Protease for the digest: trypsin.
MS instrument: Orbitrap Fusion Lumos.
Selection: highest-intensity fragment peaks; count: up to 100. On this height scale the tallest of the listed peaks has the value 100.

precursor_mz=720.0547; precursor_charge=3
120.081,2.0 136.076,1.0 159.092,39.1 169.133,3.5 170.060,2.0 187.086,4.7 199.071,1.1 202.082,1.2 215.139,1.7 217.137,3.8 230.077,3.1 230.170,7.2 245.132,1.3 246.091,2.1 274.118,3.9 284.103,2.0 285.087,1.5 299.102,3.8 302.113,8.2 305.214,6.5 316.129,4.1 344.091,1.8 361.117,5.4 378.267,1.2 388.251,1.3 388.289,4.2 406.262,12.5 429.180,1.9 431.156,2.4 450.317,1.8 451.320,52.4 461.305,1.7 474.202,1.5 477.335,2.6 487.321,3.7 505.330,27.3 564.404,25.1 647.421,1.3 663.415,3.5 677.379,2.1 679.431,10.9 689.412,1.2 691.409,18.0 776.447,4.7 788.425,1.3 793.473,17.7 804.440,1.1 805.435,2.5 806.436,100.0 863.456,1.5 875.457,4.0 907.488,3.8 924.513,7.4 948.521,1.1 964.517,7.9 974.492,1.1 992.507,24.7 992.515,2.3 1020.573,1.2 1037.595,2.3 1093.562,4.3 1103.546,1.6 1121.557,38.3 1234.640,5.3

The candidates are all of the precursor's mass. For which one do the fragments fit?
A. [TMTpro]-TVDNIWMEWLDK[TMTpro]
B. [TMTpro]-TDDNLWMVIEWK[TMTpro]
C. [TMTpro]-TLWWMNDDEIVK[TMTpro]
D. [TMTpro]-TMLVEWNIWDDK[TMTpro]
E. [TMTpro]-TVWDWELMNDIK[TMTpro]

Select E ([TMTpro]-TVWDWELMNDIK[TMTpro]).

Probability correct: 99%
Ion assignments:
  451.320 y1
  564.404 y2
  679.431 y3
  793.473 y4
  924.513 y5
  1037.595 y6
  406.262 b1
  505.330 b2
  691.409 b3
  806.436 b4
  992.515 b5
  1121.557 b6
  1234.640 b7
  776.447 y4-NH3
  907.488 y5-NH3
  1020.573 y6-NH3
  487.321 b2-H2O
  788.425 b4-H2O
  1103.546 b6-H2O
  378.267 a1
  477.335 a2
  663.415 a3
  964.517 a5
  1093.562 a6
  202.082 internal ND-CO
  217.137 internal LM-CO
  230.077 internal ND
  245.132 internal LM
  246.091 internal MN
  274.118 internal WD-CO
  302.113 internal WD
  316.129 internal WE
  361.117 internal MND
  431.156 internal DWE
  474.202 internal LMND
  159.092 immonium W
  305.214 cleaved tag